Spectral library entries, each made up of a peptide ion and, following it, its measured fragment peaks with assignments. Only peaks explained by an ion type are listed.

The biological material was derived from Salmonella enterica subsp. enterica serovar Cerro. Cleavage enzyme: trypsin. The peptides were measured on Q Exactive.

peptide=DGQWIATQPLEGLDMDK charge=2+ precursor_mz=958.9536
147.113	10	y1
159.092	20	imm W
171.113	11	internal-GL
173.056	9	b2
186.088	8	internal-GQ
230.113	9	internal-TQ
272.177	20	internal-WI-CO
283.103	12	b3-H2O
300.170	12	internal-WI
301.114	81	b3
372.167	10	internal-GQW
393.181	10	y3
459.199	12	a4
487.194	47	b4
508.203	17	y4
600.279	13	b5
625.320	23	internal-PLEGLD
678.313	37	y6
807.356	15	y7
920.446	10	y8
1017.492	100	y9
1127.543	20	y10-H2O
1128.532	21	y10-NH3
1246.596	26	y11
1317.637	66	y12
1391.708	9	b13-H2O
1430.711	27	y13
Match confidence: 0.99